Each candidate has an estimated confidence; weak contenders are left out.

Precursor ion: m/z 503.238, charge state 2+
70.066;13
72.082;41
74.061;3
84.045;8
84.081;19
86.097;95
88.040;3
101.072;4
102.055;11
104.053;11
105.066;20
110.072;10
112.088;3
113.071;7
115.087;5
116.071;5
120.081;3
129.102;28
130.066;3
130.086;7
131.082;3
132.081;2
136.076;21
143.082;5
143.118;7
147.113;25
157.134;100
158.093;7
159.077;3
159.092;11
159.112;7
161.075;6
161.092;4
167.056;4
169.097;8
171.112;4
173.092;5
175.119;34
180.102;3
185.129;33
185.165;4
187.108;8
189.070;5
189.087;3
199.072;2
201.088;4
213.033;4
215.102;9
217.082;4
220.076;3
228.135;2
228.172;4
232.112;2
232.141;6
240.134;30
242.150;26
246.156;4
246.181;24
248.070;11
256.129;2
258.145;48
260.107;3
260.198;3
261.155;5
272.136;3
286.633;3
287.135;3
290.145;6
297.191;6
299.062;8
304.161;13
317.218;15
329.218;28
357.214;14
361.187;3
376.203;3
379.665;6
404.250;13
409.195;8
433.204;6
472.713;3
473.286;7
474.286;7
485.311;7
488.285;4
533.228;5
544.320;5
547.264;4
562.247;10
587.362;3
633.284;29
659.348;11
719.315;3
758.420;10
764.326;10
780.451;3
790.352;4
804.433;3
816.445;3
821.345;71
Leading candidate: ALGMAEEER
Estimated probability: 0.99
PTMs: none
Calculated mass: 1004.4597 Da
Cleavages seen: 7 of 8
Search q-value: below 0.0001
Protein: Glucosylglycerol-phosphate synthase (otsAB, Q1DD22)
Protein positions: 425-433
Organism: Myxococcus xanthus
Neutral mass: 1004.461 Da
Stretches of unproven order: A1-L2
Assigned peaks:
* 84.045 = immonium E-18
* 86.097 = immonium L/I
* 102.055 = immonium E
* 104.053 = immonium M
* 112.088 = immonium R-17
* 157.134 = a2
* 158.093 = y1-17
* 175.119 = y1
* 185.129 = b2
* 242.150 = b3
* 260.107 = int(GMA)
* 287.135 = y2-17
* 304.161 = y2
* 433.204 = y3
* 562.247 = y4
* 633.284 = y5
* 764.326 = y6
* 821.345 = y7

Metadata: Organism of origin: Myxococcus xanthus DK 1622. The digest was prepared with trypsin. What were the spectra measured on? Q Exactive.